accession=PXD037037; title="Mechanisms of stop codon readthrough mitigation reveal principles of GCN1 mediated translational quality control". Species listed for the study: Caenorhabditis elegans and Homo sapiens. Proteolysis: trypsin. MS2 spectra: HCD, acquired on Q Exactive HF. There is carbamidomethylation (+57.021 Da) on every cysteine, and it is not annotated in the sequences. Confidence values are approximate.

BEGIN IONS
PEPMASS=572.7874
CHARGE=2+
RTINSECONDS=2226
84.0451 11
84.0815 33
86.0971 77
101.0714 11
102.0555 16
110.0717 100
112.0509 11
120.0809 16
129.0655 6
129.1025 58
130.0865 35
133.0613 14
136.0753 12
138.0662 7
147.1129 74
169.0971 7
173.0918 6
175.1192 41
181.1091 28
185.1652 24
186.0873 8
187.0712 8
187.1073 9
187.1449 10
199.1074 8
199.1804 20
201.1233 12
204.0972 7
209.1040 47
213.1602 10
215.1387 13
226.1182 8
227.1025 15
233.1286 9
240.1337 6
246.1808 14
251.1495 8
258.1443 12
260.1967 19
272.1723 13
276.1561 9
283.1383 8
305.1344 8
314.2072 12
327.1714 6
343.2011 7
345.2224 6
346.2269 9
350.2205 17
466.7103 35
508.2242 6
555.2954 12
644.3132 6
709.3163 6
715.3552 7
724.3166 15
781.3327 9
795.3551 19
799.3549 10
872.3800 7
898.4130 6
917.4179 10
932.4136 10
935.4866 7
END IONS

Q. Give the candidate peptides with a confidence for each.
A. VIHAFGDEEK, probability 98%

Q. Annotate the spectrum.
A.
* 110.0717 = Imm-H
* 86.0971 = Imm-L/I
* 147.1129 = y1
* 129.1025 = y1-H2O
* 209.1040 = HA internal
* 130.0865 = y1-NH3
* 466.7103 = y8(2+)
* 84.0815 = Imm-K-NH3
* 181.1091 = HA-CO internal
* 185.1652 = a2
* 795.3551 = y7
* 350.2205 = b3
* 102.0555 = Imm-E
* 120.0809 = Imm-F
* 724.3166 = y6
* 258.1443 = y2-H2O
* 84.0451 = Imm-E-H2O
* 932.4136 = y8
* 213.1602 = b2
* 276.1561 = y2
* 251.1495 = IH internal